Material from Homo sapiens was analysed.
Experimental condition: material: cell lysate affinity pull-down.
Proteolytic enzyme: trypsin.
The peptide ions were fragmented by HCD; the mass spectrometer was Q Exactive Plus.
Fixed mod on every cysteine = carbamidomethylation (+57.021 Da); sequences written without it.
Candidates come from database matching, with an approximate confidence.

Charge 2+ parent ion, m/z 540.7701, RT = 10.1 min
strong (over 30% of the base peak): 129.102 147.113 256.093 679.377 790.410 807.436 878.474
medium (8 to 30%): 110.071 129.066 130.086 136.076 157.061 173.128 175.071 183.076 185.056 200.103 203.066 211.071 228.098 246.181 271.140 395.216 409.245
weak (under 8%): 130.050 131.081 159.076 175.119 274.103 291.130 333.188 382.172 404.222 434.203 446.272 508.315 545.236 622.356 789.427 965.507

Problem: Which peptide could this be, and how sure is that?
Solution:
- N(deam)SAQGNVYVK (99%)

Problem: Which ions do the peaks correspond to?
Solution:
129.102 → y1-H2O
130.086 → y1-NH3
131.081 → internal-SA-CO
136.076 → Y immonium
147.113 → y1
159.076 → internal-SA
175.071 → a2
185.056 → b2-H2O
200.103 → internal-AQ
203.066 → b2
246.181 → y2
256.093 → b3-H2O
271.140 → internal-GNV
274.103 → b3
404.222 → y7^2
409.245 → y3
434.203 → internal-GNVY
508.315 → y4
622.356 → y5
679.377 → y6
790.410 → y7-NH3
807.436 → y7
878.474 → y8
965.507 → y9

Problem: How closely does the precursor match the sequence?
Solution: The theoretical m/z is 540.7696, which gives an error of +0.8 ppm.

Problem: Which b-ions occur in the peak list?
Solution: b2 and b3.

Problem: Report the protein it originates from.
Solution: RNA-binding protein 39 (RBM39, Q14498), residues 468 to 477.